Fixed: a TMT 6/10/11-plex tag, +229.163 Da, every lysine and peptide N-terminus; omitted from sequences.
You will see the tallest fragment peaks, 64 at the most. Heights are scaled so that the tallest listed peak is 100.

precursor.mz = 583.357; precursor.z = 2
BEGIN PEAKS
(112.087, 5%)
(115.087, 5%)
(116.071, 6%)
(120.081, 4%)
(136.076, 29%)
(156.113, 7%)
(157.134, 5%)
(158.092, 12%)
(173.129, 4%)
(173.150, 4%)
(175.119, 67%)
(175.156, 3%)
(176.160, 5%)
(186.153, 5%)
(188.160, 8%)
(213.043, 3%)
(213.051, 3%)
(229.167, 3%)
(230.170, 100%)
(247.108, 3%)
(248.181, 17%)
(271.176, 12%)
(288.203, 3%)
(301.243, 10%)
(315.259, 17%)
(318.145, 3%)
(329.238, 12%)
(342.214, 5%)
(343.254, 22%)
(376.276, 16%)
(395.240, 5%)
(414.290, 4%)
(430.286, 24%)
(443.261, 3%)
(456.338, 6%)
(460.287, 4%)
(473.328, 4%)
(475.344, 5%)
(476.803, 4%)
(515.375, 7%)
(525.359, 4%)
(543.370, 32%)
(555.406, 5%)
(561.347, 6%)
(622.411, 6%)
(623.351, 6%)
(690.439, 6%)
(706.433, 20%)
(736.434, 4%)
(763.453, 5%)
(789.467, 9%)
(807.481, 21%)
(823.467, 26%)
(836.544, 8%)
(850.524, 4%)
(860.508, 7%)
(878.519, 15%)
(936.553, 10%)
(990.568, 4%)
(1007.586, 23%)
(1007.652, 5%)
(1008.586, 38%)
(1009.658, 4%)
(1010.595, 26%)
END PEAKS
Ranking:
1) LSIYTALR - 99%
Modifications: only the fixed ones; Calculated monoisotopic mass: 1164.7069 Da; Share of listed intensity explained: 61%; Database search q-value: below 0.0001; Source protein: Plectin (PLEC, A0A9L0RSR0); Precursor neutral mass: 1164.699 Da
Fragment assignments:
112.087,imm. R-NH3
136.076,imm. Y
158.092,y1-NH3
175.119,y1
230.170,tag ion
271.176,y2-NH3
288.203,y2
315.259,a1
342.214,y3-NH3
343.254,b1
430.286,b2
443.261,y4-NH3
460.287,y4
515.375,a3
525.359,b3-H2O
543.370,b3
623.351,y5
706.433,b4
736.434,y6
789.467,b5-H2O
807.481,b5
823.467,y7
850.524,a6
860.508,b6-H2O
878.519,b6

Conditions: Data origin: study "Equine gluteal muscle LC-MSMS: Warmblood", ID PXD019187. Origin (species): Equus caballus. Snap-frozen gluteal muscle in RIPA buffer; FASP trypsin digest; C18 desalting; TMT10 labelling, pooled; OFFGEL fractionation into 12 fractions; EASY-nLC 1200 C18 nano-LC; Q Exactive HF-X, top 20 HCD. Sample conditions: strain: Warmblood; material: gluteus medius muscle; mixed groups: myofibrillar myopathy and control horses in one TMT10 set; extract: RIPA buffer protein extract, tryptic peptides. Peptides were produced with trypsin as the protease.